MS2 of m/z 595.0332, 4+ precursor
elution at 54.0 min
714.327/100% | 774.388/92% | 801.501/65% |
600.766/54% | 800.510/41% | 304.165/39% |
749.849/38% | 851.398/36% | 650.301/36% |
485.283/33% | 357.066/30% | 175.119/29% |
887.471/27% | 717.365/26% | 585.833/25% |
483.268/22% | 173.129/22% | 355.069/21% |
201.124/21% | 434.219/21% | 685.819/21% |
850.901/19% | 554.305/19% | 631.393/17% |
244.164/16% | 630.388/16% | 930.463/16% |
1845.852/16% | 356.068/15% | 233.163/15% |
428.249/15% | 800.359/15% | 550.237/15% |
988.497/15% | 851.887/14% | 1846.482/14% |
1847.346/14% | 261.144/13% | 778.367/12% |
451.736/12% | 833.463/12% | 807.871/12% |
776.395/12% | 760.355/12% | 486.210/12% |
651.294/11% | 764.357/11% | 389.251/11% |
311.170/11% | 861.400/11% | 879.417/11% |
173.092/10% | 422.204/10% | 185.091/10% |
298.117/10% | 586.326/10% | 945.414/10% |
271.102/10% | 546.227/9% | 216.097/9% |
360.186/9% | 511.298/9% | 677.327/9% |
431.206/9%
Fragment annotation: 175.119 y1, 434.219 y4, 486.210 y8^2, 550.237 y9^2, 600.766 y10^2, 650.301 y11^2, 685.819 y12^2, 714.327 y13^2, 749.849 y14^2, 800.359 y15^2, 850.901 y16^2, 677.327 b5, 778.367 b6, 879.417 b7, 851.398 y7-NH3, 431.206 b3-H2O, 546.227 b4-H2O, 760.355 b6-H2O, 861.400 b7-H2O
Top candidate: EYRDLTTAGAVTQCYRDMGAR
Certainty: 0.99
Modified residues: none | Calculated mass: 2376.0951 Da | Mass error: +3.6 ppm | Bonds covered: 11 of 20 | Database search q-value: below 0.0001 | Species: Homo sapiens | Neutral mass: 2376.104 Da | Order not shown by the fragments: E1-L5, C14-D17, M18-A20
Another precursor seems to contribute: VGFIGYAPNPR, 2+, precursor 595.82. Ions: 304.165 b3, 483.268 y4, 554.305 y5, 717.365 y6, 774.388 y7, 887.471 y8

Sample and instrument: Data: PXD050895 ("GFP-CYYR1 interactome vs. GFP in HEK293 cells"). Taxon: Homo sapiens. Sample conditions: strain: HEK293; material: cell lysate; extract: GFP-Trap affinity pull-down. The digesting enzyme was trypsin. Tandem mass spectra were obtained on Q Exactive HF-X by means of HCD fragmentation.